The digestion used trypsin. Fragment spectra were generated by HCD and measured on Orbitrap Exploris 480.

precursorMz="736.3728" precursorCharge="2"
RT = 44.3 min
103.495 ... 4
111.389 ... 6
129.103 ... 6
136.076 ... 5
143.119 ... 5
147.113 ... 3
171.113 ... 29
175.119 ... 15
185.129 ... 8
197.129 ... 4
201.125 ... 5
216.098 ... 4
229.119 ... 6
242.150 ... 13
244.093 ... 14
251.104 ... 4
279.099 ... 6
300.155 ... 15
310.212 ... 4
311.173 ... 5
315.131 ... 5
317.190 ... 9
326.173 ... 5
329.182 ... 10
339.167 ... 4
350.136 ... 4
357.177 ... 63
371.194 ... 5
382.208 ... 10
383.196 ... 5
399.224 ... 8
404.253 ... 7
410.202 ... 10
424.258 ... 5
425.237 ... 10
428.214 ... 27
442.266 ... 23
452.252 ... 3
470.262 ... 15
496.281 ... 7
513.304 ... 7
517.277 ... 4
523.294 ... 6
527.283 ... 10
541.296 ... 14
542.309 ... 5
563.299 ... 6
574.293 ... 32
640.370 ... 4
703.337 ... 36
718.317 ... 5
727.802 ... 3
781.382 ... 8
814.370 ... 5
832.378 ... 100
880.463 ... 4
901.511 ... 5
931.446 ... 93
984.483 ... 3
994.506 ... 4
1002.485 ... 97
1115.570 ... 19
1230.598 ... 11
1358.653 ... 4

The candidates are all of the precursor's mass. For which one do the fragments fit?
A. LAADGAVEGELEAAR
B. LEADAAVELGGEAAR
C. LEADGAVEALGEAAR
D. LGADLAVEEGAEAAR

D fits best. Ion types: b and y; matched: 6 for A, 3 for B, 3 for C and 17 for D.

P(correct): 99%
Annotation:
- a2, 143.119
- b2, 171.113
- y1, 175.119
- int. LA, 185.129
- int. DL-CO, 201.125
- int. DL, 229.119
- b3, 242.150
- int. GAD, 244.093
- int. ADL, 300.155
- y3, 317.190
- a4, 329.182
- b4-H2O, 339.167
- b4, 357.177
- int. ADLA, 371.194
- int. DLAV, 399.224
- a5, 442.266
- b5-H2O, 452.252
- b5, 470.262
- a6, 513.304
- y5, 517.277
- b6, 541.296
- y6, 574.293
- b7, 640.370
- y7, 703.337
- y8-H2O, 814.370
- y8, 832.378
- y9, 931.446
- y10-H2O, 984.483
- y10, 1002.485
- y11, 1115.570
- y12, 1230.598
- y14, 1358.653